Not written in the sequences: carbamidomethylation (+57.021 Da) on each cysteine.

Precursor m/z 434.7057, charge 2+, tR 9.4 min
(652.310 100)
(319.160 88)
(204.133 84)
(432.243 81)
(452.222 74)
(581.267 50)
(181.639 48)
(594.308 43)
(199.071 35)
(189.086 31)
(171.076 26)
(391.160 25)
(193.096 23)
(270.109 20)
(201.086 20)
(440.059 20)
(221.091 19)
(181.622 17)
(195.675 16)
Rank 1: ESGYIDGK
Est. probability: 90%
Modifications: none
Elemental formula: C37H57N9O15
Precursor error: -0.6 ppm
Cleavages seen: 3 of 7
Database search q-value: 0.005
Neutral mass: 867.397 Da
Matched peaks: 189.086 (a(2)); 199.071 (b(2)-H2O); 204.133 (y(2)); 319.160 (y(3)); 432.243 (y(4))

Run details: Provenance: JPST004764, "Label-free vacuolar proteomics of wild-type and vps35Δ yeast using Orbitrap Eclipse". The sample comes from Saccharomyces cerevisiae. The sample: strain: BY4741; material: isolated vacuoles; genotype: vps35 deletion; time: stationary phase. Digestion of the proteins employed trypsin. Tandem mass spectra were obtained on Orbitrap Eclipse by means of HCD fragmentation.